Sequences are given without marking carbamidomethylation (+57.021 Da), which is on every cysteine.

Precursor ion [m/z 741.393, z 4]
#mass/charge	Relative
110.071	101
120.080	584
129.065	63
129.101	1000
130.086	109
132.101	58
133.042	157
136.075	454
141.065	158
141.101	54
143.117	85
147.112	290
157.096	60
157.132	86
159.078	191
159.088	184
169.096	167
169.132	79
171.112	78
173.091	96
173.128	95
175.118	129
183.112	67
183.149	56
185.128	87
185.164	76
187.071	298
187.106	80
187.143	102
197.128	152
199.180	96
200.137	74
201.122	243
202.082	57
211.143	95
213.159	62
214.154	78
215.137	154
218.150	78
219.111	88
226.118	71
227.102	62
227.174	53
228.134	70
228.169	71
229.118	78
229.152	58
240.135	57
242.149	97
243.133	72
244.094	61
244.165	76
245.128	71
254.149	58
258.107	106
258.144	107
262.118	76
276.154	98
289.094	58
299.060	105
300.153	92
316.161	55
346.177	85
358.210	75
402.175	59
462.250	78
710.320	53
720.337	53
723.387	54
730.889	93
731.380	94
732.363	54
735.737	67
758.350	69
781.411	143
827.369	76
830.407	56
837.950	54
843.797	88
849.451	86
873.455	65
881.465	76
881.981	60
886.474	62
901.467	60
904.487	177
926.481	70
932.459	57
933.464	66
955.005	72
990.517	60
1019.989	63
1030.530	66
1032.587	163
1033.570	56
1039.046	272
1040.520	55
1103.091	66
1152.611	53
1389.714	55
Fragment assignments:
120.08: F immonium
129.10: y1-H2O
130.09: y1-NH3
133.04: C(cam) immonium
147.11: y1
159.08: a2
187.07: b2
258.11: b3
258.14: y2-H2O
276.15: y2
316.16: int. PAF
402.18: int. CQI
462.25: y4
730.89: y13^2
735.74: y20^3
758.35: b7
781.41: y14^2
837.95: y15^2
881.47: y16^2
886.47: y8-H2O
904.49: y8
955.01: y17^2
990.52: y18^2
1030.53: y19-NH3^2
1032.59: y9
1039.05: y19^2
1103.09: y20^2
1152.61: y21^2
1389.71: y12
What it could be:
- ADACQIVKPAFSLTAEDIKTEVLSVEK, high, 99%
Elemental formula: C130H216N32O44S; Intensity explained: 43%; Order taken from the database: A1-D2, C4-I6, E16-I18, T20-L23, S24-V25

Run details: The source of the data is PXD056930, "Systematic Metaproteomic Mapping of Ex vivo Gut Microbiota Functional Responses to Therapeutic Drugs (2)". Sample conditions: organism: human gut metagenome; material: feces (ex vivo cultured gut microbiota). The protease here was trypsin. Instrument and fragmentation method: Orbitrap Exploris 480, HCD.